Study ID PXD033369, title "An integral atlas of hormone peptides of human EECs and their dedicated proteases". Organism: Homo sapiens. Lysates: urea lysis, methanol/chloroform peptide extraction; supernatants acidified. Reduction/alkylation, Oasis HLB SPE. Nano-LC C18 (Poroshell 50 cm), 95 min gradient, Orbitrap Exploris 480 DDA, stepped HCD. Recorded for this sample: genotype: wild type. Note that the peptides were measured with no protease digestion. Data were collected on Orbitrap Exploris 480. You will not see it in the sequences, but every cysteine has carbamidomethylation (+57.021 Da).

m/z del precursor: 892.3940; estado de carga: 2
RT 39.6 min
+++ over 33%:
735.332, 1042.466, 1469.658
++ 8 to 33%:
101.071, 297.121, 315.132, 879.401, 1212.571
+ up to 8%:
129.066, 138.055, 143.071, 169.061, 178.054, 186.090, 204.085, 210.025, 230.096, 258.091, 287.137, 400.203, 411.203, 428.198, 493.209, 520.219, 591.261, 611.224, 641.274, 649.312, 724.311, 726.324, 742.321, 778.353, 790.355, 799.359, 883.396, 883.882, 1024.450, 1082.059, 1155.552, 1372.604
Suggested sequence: EGQPCGIYTERCGSGL
How sure: 99%
Other contenders: none
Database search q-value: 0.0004; Taxon: Homo sapiens
Explained peaks: [(735.33, "y13(2+)"), (1042.47, "y9"), (1469.66, "y13"), (1212.57, "y11"), (879.40, "y8"), (101.07, "imm. Q"), (297.12, "b3-18"), (315.13, "b3"), (258.09, "int PC"), (1372.60, "y12"), (428.20, "int PCGI"), (649.31, "y6"), (742.32, "b7"), (778.35, "y7"), (1155.55, "y10"), (790.36, "y14-18(2+)"), (186.09, "int GQ"), (726.32, "y13-18(2+)"), (230.10, "int PC-28"), (724.31, "b7-18"), (169.06, "b2-18"), (611.22, "b6-18"), (799.36, "y14(2+)"), (1024.45, "y9-18"), (883.88, "precursor-17(2+)"), (591.26, "int PCGIY"), (493.21, "y5"), (883.40, "precursor-18(2+)"), (287.14, "a3")]